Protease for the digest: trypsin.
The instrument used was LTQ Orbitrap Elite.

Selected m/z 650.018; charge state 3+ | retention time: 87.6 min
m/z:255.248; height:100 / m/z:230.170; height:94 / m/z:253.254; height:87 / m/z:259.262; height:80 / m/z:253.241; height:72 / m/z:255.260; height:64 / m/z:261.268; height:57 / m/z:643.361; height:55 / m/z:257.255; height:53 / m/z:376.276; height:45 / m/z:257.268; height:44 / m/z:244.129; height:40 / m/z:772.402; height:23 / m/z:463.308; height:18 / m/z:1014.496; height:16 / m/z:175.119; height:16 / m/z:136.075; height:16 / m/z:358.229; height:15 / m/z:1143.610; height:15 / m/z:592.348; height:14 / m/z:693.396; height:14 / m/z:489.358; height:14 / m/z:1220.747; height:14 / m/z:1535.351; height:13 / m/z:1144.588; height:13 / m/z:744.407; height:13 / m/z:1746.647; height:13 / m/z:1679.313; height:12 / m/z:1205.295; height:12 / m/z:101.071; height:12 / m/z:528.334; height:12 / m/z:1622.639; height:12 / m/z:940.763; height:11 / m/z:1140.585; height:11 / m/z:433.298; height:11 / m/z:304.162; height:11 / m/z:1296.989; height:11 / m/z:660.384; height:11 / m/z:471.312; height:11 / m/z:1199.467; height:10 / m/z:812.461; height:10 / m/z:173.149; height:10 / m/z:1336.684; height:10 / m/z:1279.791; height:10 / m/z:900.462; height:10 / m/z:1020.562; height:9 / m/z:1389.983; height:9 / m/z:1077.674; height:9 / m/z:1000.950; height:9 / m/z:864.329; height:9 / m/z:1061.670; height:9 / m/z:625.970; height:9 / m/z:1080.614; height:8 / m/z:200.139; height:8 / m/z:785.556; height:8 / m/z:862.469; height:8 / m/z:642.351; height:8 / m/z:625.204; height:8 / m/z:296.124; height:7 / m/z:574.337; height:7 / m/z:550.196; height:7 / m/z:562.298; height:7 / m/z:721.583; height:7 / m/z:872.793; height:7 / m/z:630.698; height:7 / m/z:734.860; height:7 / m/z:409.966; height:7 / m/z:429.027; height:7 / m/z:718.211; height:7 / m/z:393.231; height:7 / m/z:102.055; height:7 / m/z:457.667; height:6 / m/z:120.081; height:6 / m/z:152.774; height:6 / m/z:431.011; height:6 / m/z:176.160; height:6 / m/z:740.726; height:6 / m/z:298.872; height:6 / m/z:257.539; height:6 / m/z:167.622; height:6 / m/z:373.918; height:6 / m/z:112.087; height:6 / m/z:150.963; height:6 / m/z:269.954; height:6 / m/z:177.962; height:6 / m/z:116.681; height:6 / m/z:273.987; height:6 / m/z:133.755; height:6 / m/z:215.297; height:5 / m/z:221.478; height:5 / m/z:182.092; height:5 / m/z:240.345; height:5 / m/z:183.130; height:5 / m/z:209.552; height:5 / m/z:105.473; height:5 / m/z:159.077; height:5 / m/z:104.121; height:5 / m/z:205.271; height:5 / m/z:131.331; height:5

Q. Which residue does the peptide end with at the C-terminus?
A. Lysine, symbol K.

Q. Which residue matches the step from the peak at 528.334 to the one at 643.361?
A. Peak-to-peak difference 115.027; matches aspartate (D), residue mass 115.027.

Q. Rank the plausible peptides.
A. (+229.16)-QLGDEQNLQTESK(+229.16) (high)

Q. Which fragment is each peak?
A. 376.276 (y1) | 463.308 (y2) | 592.348 (y3) | 693.396 (y4) | 358.229 (b1) | 471.312 (b2) | 528.334 (b3) | 643.361 (b4) | 772.402 (b5) | 900.462 (b6) | 1014.496 (b7) | 574.337 (y3-H2O) | 744.407 (a5) | 101.071 (immonium Q) | 102.055 (immonium E) | 230.170 (whole tag)